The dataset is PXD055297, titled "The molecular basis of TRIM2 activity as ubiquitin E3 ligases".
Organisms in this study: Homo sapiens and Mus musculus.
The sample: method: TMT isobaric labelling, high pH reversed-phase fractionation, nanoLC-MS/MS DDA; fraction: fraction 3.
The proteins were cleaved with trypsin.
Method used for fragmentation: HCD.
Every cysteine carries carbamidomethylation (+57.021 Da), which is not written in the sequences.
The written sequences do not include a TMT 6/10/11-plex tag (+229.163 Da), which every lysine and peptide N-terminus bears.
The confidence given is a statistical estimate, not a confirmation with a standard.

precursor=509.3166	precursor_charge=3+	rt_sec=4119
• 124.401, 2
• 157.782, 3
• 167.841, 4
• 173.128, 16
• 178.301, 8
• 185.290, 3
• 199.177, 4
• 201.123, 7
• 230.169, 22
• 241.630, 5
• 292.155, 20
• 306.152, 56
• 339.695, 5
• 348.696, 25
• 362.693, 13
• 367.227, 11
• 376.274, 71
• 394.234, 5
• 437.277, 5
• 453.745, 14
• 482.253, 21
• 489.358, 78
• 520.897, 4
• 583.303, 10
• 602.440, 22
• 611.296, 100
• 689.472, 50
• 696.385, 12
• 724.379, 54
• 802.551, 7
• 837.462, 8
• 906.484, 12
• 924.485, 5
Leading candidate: HDEIISLLK
Match confidence: high
Intensity explained: 87%; Measured neutral mass: 1524.928 Da
Annotation:
m/z 173.128: internal IS-28
m/z 201.123: internal IS
m/z 230.169: tag ion
m/z 241.630: b(2)^2
m/z 306.152: b(3)^2
m/z 362.693: b(4)^2
m/z 367.227: b(1)
m/z 376.274: y(1)
m/z 453.745: b(6)-18^2
m/z 482.253: b(2)
m/z 489.358: y(2)
m/z 583.303: a(3)
m/z 602.440: y(3)
m/z 611.296: b(3)
m/z 689.472: y(4)
m/z 696.385: a(4)
m/z 724.379: b(4)
m/z 802.551: y(5)
m/z 837.462: b(5)
m/z 906.484: b(6)-18
m/z 924.485: b(6)